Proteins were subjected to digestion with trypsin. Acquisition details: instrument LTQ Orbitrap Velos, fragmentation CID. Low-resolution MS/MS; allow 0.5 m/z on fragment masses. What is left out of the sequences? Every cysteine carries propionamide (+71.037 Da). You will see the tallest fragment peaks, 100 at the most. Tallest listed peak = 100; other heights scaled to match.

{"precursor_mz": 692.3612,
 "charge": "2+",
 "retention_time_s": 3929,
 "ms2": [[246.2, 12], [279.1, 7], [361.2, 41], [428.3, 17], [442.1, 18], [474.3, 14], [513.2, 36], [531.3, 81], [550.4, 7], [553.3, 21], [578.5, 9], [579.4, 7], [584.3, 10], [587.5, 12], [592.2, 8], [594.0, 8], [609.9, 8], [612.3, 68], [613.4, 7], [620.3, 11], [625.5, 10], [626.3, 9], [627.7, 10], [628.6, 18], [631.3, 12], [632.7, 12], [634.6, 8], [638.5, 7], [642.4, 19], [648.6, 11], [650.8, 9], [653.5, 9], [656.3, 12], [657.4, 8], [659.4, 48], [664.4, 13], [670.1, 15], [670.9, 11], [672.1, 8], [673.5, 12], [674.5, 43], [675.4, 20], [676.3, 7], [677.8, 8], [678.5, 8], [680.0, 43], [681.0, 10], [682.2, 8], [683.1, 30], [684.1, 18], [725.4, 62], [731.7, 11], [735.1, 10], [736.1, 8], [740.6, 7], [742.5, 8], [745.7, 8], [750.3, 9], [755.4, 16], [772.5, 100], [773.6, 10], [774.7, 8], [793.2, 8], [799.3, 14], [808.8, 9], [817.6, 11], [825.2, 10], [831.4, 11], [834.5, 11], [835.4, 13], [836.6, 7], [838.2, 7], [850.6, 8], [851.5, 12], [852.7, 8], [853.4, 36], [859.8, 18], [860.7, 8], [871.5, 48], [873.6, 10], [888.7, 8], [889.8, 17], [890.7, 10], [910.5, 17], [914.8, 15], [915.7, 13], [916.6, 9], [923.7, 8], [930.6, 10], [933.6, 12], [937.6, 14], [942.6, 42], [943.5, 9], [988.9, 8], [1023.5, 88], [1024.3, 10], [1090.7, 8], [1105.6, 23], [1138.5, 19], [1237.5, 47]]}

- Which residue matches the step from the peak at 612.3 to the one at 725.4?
  Here the gap is 113.1, a match for leucine or isoleucine (L/I) with its residue mass of 113.1.

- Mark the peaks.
  y2 (246.2) | b2 (279.1) | y3 (361.2) | b3 (442.1) | y4 (474.3) | b4 (513.2) | y5 (531.3) | y10++ (553.3) | a5 (584.3) | b5 (612.3) | b5 isotope (613.4) | y6 (659.4) | precursor-H2O++ (683.1) | b6 (725.4) | y7 (772.5) | y7 isotope (773.6) | b7-H2O (835.4) | b7-H2O isotope (836.6) | b7 (853.4) | y8 (871.5) | b8 (910.5) | y9 (942.6) | y9 isotope (943.5) | b9 (1023.5) | b9 isotope (1024.3) | y10 (1105.6) | b10 (1138.5) | b11 (1237.5)

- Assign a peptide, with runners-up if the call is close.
  DYYAVLQGLDVK
Estimated confidence: 0.99

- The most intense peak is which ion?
  The peak at m/z 772.5 is assigned to y7, which represents the last 7 residues (LQGLDVK), charge 1+.